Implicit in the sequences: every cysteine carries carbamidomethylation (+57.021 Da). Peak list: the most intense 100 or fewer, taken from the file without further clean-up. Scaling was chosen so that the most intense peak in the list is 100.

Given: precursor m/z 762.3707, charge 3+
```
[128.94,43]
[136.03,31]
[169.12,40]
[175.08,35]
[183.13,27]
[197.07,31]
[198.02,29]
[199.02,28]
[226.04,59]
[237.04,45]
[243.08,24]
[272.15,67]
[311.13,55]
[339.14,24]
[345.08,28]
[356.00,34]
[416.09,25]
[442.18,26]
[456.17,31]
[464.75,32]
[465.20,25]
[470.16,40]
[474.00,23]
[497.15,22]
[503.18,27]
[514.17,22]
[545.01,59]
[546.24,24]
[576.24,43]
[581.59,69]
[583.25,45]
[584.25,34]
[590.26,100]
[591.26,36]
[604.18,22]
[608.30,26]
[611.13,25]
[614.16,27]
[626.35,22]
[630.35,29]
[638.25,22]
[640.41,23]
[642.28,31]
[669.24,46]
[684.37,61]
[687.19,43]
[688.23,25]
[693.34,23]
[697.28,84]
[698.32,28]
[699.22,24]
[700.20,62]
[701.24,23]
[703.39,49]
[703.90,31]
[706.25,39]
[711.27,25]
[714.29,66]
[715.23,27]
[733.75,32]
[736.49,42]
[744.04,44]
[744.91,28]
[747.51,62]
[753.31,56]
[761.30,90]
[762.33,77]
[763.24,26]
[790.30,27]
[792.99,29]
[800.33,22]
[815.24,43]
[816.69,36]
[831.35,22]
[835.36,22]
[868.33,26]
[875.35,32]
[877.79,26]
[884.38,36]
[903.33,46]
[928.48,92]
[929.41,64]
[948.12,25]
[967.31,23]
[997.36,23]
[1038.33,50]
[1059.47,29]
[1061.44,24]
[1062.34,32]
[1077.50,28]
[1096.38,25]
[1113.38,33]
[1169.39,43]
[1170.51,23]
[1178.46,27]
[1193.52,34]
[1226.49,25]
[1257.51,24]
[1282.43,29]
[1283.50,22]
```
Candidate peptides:
1) DNDEAVPKDEIMPQISIGDAK - 0.99
Elemental formula: C96H157N25O37S
Precursor mass error: +0.4 ppm
Explained intensity: 17%
Bond coverage: 10 of 20
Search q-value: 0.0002
Source protein: Na-Ca exchanger/integrin-beta4 (Tery_0599, Q118N1)
Position in protein: 772-792
Observed mass: 2284.090 Da
Assigned peaks: 503.18 is y(5) | 590.26 is y(6) | 703.39 is y(7) | 831.35 is y(8) | 928.48 is y(9) | 1059.47 is y(10) | 345.08 is b(3) | 474.00 is b(4) | 545.01 is b(5) | 1113.38 is b(10) | 1226.49 is b(11) | 614.16 is b(11)^2+ | 967.31 is b(9)-17 | 591.26 is y(6) iso1 | 929.41 is y(9) iso1

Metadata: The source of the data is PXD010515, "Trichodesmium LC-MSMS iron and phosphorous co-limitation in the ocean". The sample was prepared from Trichodesmium erythraeum IMS101. Conditions of this sample: strain: IMS101. Protein cleavage by trypsin. Tandem mass spectra were obtained on Orbitrap Fusion. Expect fragment mass errors of up to 0.5 m/z.